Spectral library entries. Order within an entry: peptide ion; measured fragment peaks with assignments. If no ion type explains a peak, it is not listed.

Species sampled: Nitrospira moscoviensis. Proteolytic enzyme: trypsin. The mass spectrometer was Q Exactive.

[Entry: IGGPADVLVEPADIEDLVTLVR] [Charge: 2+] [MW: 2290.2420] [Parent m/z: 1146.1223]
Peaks
<169.0961, 3> = internal-PA;
<175.1178, 13> = y1+;
<183.1114, 8> = internal-VT-H2O;
<201.1227, 3> = internal-VT;
<212.1022, 5> = internal-GGP;
<213.1578, 7> = internal-VL;
<215.1019, 2> = internal-DV;
<226.1165, 3> = internal-GPA;
<245.0757, 6> = internal-ED;
<274.1857, 3> = y2+;
<283.1376, 14> = internal-GGPA;
<284.1223, 23> = internal-PAD;
<312.2281, 3> = internal-VLV;
<328.1855, 5> = internal-DVL;
<341.1436, 23> = internal-GPAD;
<342.2020, 3> = internal-LVE;
<358.1595, 6> = internal-DIE;
<383.1921, 8> = internal-PADV;
<387.2686, 3> = y3+;
<396.2220, 6> = b5+;
<427.2508, 2> = internal-DVLV;
<457.2282, 4> = internal-EDLV;
<488.3173, 8> = y4+;
<493.2387, 26> = b6-H2O+;
<511.2477, 11> = b6+;
<582.3192, 9> = a7+;
<587.3849, 5> = y5+;
<592.3036, 13> = b7-H2O+;
<610.3183, 18> = b7+;
<641.2789, 3> = internal-PADIED;
<695.4061, 4> = a8+;
<700.4684, 31> = y6+;
<705.3922, 4> = b8-H2O+;
<723.4025, 6> = b8+;
<815.4963, 7> = y7+;
<1057.6202, 24> = y9+;
<1172.6509, 4> = y10+;
<1340.7338, 100> = y12+;
<1451.7612, 17> = y13-H2O+;
<1469.7753, 44> = y13+;
<1568.8478, 34> = y14+;
<1681.9276, 31> = y15+;
<1780.9817, 6> = y16+;
<1781.9956, 8> = y16+ isotope;
<1896.0259, 4> = y17+
Est. probability: 0.99

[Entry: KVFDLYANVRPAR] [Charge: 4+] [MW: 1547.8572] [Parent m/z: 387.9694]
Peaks
<112.0864, 10> = Imm-R-NH3;
<120.0805, 27> = Imm-F;
<136.0750, 100> = Imm-Y;
<175.1178, 25> = y1+;
<186.0862, 6> = internal-AN;
<210.1592, 6> = b2-H2O+;
<325.1966, 5> = y3-H2O+;
<343.2067, 23> = y3+;
<348.2007, 7> = y6-NH3++;
<356.7113, 12> = y6++;
<392.2306, 87> = y7++;
<472.2532, 8> = b4-H2O+;
<473.7620, 51> = y8++;
<490.2637, 25> = b4+;
<581.3511, 5> = y5-NH3+;
<603.3416, 8> = b5+;
<695.3908, 6> = y6-NH3+
Est. probability: 0.99